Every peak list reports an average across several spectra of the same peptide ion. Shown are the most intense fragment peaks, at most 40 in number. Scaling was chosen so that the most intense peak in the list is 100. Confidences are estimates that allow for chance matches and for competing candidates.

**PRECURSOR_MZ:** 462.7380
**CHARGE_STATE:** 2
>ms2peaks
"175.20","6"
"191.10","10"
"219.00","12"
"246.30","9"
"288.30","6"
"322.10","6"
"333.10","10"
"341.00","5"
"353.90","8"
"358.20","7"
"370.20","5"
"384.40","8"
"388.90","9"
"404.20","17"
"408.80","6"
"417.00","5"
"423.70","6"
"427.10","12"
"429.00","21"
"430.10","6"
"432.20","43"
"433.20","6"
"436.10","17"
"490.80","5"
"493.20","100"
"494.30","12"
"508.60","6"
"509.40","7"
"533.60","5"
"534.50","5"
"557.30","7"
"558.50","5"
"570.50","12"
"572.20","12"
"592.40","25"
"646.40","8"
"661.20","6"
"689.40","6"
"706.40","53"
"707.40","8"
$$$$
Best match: AFNVGNFR
P(correct): 0.99
Calculated mass: 923.4613 Da; Matched intensity: 66%; Protein match: Probable 6-phosphofructo-2-kinase PB17E12.14c (SPAPB17E12.14c, Q8TFH0); Position in protein: 223-230; Species: Schizosaccharomyces pombe
Fragment annotation: 175.20 [y1+], 191.10 [a2+], 219.00 [b2+], 322.10 [y2+], 333.10 [b3+], 404.20 [a4+], 427.10 [y7++], 432.20 [b4+], 433.20 [b4+ 13C], 436.10 [y3+], 493.20 [y4+], 494.30 [y4+ 13C], 592.40 [y5+], 689.40 [y6-NH3+], 706.40 [y6+], 707.40 [y6+ 13C]

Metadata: Taxon: Schizosaccharomyces pombe. Fragmentation used: CID. Fragments were measured at unit resolution, so match them within 0.5 m/z.